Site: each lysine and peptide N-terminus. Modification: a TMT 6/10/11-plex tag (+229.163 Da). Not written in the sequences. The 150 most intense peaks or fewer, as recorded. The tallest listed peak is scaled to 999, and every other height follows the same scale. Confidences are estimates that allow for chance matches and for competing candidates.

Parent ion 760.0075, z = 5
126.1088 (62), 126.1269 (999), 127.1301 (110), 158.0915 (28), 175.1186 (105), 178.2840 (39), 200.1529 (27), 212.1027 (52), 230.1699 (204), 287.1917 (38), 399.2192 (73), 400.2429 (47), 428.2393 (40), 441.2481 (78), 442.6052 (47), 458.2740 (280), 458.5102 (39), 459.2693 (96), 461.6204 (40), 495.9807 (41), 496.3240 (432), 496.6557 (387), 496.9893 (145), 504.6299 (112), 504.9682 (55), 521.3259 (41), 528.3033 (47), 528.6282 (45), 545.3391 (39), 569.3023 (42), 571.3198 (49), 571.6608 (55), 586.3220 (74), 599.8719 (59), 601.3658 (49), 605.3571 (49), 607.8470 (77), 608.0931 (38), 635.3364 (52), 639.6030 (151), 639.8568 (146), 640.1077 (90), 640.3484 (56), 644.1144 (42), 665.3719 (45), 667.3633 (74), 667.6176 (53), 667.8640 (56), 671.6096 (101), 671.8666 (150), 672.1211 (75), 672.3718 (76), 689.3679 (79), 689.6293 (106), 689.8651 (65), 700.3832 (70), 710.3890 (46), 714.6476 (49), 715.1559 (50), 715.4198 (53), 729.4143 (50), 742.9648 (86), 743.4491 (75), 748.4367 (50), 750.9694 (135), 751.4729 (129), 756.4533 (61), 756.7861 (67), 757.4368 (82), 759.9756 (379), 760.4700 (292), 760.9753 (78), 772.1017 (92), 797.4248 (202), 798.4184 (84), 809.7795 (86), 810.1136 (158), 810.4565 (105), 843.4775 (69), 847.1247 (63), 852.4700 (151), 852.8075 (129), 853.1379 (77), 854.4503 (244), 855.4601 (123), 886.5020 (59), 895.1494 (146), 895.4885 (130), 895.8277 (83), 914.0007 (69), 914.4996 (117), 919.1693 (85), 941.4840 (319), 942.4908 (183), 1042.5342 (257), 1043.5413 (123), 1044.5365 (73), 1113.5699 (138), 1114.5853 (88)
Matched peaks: {"126.1269": "reporter", "941.4840": "y9", "458.2740": "y4", "1042.5342": "y10", "854.4503": "y8", "230.1699": "cleaved tag", "797.4248": "y7", "942.4908": "y9 isotope", "810.1136": "b19+++ isotope", "852.4700": "b20+++", "895.1494": "b21+++", "1113.5699": "y11", "895.4885": "b21+++ isotope", "852.8075": "b20+++ isotope", "855.4601": "y8 isotope", "1043.5413": "y10 isotope", "914.4996": "b16++ isotope", "504.6299": "b13+++", "127.1301": "reporter", "175.1186": "y1", "809.7795": "b19+++", "895.8277": "b21+++ 2nd isotope", "441.2481": "y4-NH3", "853.1379": "b20+++ 2nd isotope", "586.3220": "y5", "1044.5365": "y10 2nd isotope", "399.2192": "y7++", "700.3832": "y6", "914.0007": "b16++", "756.4533": "b13++", "504.9682": "b13+++ isotope", "212.1027": "PN internal", "729.4143": "KENQ internal", "571.3198": "b15+++", "605.3571": "b10-NH3++", "528.3033": "b14+++", "442.6052": "b11+++", "569.3023": "y5-NH3", "461.6204": "b12+++", "287.1917": "b1", "158.0915": "y1-NH3"}
Plausible peptides:
1) GPPRPRPAPAVGEAEDKENQQATSGPNQPSVR 99%
Calculated mass: 3794.9818 Da | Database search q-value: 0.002 | Organism: Homo sapiens

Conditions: Species in the dataset: Homo sapiens and Rattus norvegicus. Digested with Arg-C. Run on Orbitrap Fusion Lumos, fragmented with HCD.